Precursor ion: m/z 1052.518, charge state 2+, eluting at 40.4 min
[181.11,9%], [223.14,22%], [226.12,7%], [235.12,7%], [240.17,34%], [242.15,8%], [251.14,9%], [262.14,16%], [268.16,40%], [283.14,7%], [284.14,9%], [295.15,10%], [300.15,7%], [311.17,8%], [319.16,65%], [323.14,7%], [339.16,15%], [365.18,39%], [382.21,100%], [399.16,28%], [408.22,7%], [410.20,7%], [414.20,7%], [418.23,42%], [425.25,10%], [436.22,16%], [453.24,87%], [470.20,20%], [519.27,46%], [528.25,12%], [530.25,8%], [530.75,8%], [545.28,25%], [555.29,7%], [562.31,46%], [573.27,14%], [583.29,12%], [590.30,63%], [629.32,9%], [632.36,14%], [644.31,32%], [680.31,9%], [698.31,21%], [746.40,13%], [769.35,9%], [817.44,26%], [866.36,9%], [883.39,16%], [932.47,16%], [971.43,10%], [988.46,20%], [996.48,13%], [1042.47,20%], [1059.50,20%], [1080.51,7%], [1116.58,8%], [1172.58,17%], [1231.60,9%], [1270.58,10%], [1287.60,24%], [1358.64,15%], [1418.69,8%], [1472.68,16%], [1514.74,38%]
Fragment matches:
mz,ion
262.14,y2
319.16,y3
418.23,y4
519.27,y5
632.36,y6
746.40,y7
817.44,y8
932.47,y9
1116.58,y11
1231.60,y12
1514.74,y14
268.16,b2
382.21,b3
453.24,b4
590.30,b5
988.46,b8
1059.50,b9
530.25,b9^2
1172.58,b10
1287.60,b11
644.31,b11^2
1358.64,b12
1472.68,b13
251.14,b2-NH3
365.18,b3-NH3
436.22,b4-NH3
573.27,b5-NH3
971.43,b8-NH3
1042.47,b9-NH3
1270.58,b11-NH3
240.17,a2
425.25,a4
562.31,a5
235.12,int HP
284.14,int PW
300.15,int DAL
323.14,int NAH
399.16,int PWD
414.20,int LDAN
470.20,int PWDA
583.29,int PWDAL
698.31,int PWDALD
530.75,b9^2 isotope
Shortlist:
* (+26.02)-QLNAHPWDALDANLTVGDK, moderate, 70%

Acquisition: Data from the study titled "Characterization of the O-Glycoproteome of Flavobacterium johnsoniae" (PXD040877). The sample comes from Flavobacterium johnsoniae UW101. Cleaved with trypsin. The data come from Orbitrap Fusion Lumos.